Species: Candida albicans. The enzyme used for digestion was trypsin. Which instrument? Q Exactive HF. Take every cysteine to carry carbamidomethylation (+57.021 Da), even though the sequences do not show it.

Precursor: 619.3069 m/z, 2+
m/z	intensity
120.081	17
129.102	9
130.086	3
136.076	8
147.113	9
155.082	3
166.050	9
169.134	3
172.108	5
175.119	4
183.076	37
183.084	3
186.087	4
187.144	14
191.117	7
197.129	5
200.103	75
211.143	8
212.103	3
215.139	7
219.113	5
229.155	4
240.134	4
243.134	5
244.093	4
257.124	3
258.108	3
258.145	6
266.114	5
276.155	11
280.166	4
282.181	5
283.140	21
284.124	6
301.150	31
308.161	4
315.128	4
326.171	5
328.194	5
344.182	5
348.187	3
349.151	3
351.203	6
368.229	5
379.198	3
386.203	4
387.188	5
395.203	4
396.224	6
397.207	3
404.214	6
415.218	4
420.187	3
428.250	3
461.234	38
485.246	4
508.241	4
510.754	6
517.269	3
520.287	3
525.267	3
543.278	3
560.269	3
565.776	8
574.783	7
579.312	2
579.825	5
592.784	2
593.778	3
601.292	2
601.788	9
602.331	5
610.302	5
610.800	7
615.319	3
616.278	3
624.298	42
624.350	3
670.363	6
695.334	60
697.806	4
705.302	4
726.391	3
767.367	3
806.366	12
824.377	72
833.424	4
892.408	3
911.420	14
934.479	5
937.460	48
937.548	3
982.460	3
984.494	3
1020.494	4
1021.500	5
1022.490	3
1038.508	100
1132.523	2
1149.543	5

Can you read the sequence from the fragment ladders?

Precursor record: m/z 619.3069 | charge 2+ | neutral mass 1236.599 Da.

y ions, from the C-terminus, starting at water plus a proton (19.018):
y1 147.113: +128.095 = K
y2 276.155: +129.042 = E
y3 404.214: +128.059 = Q
y4 461.234: +57.020 = G
y5 624.298: +163.064 = Y
y6 695.334: +71.036 = A
y7 824.377: +129.043 = E
y8 937.460: +113.083 = L/I
y9 1038.508: +101.048 = T
Remaining mass between the last y ion and MH+: 199.10 = maybe A + Q; order not shown

For the b series, read from the N-terminus and start from a proton (1.007):
b2 200.103: +199.096 = maybe A + Q; order not shown
b3 301.150: +101.047 = T
b5 543.278: +242.128 = maybe E + L/I, or K + N; order not shown

Combined: [199.096]TLEAYGQEK. These steps give only the mass of each gap. L stands for leucine or isoleucine, which have the same mass.

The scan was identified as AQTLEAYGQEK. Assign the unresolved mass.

The gap of 199.096 is AQ, calculated 199.096.
Total: 1236.599 Da calculated, 1236.599 Da from the precursor.

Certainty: 0.99
Marked peaks: 147.113 = y1, 276.155 = y2, 404.214 = y3, 461.234 = y4, 624.298 = y5, 695.334 = y6, 824.377 = y7, 937.460 = y8, 1038.508 = y9, 200.103 = b2, 301.150 = b3, 543.278 = b5, 129.102 = y1-H2O, 130.086 = y1-NH3, 258.145 = y2-H2O, 386.203 = y3-H2O, 387.188 = y3-NH3, 806.366 = y7-H2O, 1020.494 = y9-H2O, 510.754 = y9-H2O++, 1149.543 = y10-NH3, 574.783 = y10-H2O++, 183.076 = b2-NH3, 283.140 = b3-H2O, 284.124 = b3-NH3, 396.224 = b4-H2O, 397.207 = b4-NH3, 525.267 = b5-H2O, 172.108 = a2, 610.302 = precursor-H2O++, 186.087 = internal GQ, 187.144 = internal TL-CO, 197.129 = internal TL-H2O, 215.139 = internal TL, 243.134 = internal LE, 258.108 = internal QE, 315.128 = internal GQE, 326.171 = internal TLE-H2O, 344.182 = internal TLE, 349.151 = internal YGQ, 415.218 = internal TLEA, 420.187 = internal AYGQ, 136.076 = imm(Y), 610.800 = precursor-H2O++ 13C, 1021.500 = y9-H2O 13C